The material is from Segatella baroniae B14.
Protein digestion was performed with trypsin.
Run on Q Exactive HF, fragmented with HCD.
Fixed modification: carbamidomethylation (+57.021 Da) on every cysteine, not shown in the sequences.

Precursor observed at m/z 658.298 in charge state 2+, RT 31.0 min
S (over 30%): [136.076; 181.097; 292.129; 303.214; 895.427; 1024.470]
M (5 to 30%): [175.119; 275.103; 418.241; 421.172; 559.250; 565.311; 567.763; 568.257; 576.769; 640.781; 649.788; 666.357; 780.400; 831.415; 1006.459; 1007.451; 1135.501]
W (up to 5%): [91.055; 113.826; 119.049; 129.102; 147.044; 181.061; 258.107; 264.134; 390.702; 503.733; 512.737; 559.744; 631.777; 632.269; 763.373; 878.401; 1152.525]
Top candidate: YQEDNTFDKR
Posterior probability: 0.99
Molecular formula: C56H82N16O21
Calculated monoisotopic mass: 1314.5840 Da
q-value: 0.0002
Protein match: Phosphomannomutase (pgm, D8DT87)
Location: 153-162
Species: Segatella baroniae
Order taken from the database: none
Explained peaks:
175.12	y1+
303.21	y2+
418.24	y3+
565.31	y4+
666.36	y5+
780.40	y6+
390.70	y6++
895.43	y7+
1024.47	y8+
512.74	y8++
1152.53	y9+
576.77	y9++
292.13	b2+
421.17	b3+
763.37	y6-NH3+
878.40	y7-NH3+
1006.46	y8-H2O+
1007.45	y8-NH3+
503.73	y8-H2O++
1135.50	y9-NH3+
567.76	y9-H2O++
568.26	y9-NH3++
275.10	b2-NH3+
264.13	a2+
649.79	parent-NH3++
258.11	internal-QE
136.08	Y immonium